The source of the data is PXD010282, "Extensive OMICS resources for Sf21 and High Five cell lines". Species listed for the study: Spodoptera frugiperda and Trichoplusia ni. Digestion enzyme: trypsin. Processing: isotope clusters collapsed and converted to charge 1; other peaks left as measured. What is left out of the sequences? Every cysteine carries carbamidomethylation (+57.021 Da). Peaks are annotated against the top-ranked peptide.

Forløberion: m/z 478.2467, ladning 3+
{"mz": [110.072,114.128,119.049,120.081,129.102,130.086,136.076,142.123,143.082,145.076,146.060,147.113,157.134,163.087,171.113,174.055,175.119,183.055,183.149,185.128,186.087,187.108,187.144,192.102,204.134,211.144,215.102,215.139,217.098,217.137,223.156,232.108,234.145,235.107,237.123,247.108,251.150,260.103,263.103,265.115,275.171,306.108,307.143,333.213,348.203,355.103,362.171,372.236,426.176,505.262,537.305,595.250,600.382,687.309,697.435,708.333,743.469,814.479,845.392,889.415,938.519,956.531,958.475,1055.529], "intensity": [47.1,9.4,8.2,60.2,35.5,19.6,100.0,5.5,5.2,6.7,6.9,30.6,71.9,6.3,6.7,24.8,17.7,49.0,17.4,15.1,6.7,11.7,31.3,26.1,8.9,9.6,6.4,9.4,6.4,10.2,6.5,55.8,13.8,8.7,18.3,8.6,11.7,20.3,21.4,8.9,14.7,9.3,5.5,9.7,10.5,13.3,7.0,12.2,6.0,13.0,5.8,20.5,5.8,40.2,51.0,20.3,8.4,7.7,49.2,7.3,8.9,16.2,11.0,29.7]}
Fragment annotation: imm. H = 110.072, y(1)-18 = 129.102, y(1)-17 = 130.086, imm. Y = 136.076, y(1) = 147.113, a(2) = 237.123, b(2)-18 = 247.108, b(2) = 265.115, y(2) = 307.143, PLH internal = 348.203, y(5) = 595.250, y(6) = 708.333, y(7) = 845.392, y(8) = 958.475, y(9) = 1055.529
Leading candidate: YTIPLHISNSCK (prob. 0.99)
Modifications: only the fixed ones
Elemental formula: C63H101N17O19S
Theoretical neutral mass: 1431.7180 Da
Intensity explained: 34%
Neutral mass: 1431.718 Da
Order taken from the database: Y1-T2, S8-S10